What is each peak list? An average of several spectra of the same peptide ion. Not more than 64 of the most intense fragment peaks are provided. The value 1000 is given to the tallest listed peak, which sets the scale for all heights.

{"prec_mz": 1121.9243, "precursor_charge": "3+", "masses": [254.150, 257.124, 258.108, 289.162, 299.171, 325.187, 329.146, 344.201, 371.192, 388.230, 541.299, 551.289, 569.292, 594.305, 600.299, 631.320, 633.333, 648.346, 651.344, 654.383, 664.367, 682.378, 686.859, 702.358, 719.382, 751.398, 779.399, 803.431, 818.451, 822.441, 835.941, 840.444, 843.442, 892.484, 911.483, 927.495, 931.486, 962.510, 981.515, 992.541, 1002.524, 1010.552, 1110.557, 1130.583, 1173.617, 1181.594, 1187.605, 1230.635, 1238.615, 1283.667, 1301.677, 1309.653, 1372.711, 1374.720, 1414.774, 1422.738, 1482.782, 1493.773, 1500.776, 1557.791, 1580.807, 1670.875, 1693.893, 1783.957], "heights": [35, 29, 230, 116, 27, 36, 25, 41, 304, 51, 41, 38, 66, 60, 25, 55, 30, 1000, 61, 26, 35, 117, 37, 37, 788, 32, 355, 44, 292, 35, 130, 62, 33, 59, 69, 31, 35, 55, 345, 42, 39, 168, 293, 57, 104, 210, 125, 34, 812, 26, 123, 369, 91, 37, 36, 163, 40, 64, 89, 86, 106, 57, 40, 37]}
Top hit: AEGIPTLGTAVYGAAQGLLSALAGAEYVAPYVNR, 0.99
PTMs: none
Monoisotopic mass: 3362.7511 Da
Backbone bonds with an ion: 28 of 33
Species: Escherichia coli
Residues whose order the peaks leave open: A1-G3, P5-T6, G8-T9, N33-R34
Fragment annotation: 257.124 [int. AQG], 258.108 [b3], 289.162 [y2], 299.171 [int. QGL], 329.146 [int. AGAE], 371.192 [b4], 388.230 [y3], 541.299 [a6], 551.289 [y4], 569.292 [b6], 631.320 [y5-NH3], 648.346 [y5], 654.383 [a7], 664.367 [b7-H2O], 682.378 [b7], 702.358 [y6-NH3], 719.382 [y6], 818.451 [y7], 822.441 [b9-H2O], 840.444 [b9], 911.483 [b10], 981.515 [y8], 992.541 [b11-H2O], 1010.552 [b11], 1110.557 [y9], 1173.617 [b12], 1181.594 [y10], 1230.635 [b13], 1238.615 [y11], 1283.667 [b14-H2O], 1301.677 [b14], 1309.653 [y12], 1372.711 [b15], 1422.738 [y13], 1493.773 [y14], 1500.776 [b16], 1557.791 [b17], 1580.807 [y15], 1670.875 [b18], 1693.893 [y16], 1783.957 [b19]

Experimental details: Sample species: Escherichia coli. Fragmentation = HCD.